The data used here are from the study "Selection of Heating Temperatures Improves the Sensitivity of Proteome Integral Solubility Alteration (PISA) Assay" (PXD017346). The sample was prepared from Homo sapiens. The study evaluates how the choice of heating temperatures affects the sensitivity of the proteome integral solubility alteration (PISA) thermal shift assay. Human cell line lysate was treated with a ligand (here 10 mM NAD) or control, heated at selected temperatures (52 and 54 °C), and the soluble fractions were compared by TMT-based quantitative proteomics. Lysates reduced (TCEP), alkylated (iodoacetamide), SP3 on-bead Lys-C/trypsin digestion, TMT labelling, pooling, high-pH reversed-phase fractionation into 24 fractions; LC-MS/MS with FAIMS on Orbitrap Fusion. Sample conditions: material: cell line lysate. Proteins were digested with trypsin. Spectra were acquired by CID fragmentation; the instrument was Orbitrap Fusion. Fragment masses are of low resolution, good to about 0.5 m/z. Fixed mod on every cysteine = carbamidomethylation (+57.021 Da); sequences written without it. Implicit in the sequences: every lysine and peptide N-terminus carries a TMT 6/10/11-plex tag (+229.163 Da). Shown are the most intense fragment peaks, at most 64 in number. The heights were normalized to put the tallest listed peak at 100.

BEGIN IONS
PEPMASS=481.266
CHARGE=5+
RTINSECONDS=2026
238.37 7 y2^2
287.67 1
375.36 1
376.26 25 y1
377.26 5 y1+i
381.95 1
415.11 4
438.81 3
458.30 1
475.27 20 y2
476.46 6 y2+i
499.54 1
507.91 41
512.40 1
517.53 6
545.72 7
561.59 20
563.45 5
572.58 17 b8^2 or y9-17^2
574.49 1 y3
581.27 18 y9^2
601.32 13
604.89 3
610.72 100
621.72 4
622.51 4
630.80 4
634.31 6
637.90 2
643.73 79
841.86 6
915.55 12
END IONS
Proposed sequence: GHVFEESQVAGT[Dehydrated]PMFVVK
Chance of being right: 65%
Competing matches: GHVFEES[Dehydrated]QVAGTPMFVVK (10%)
The site of the modification is ambiguous.
Neutral mass: 2401.294 Da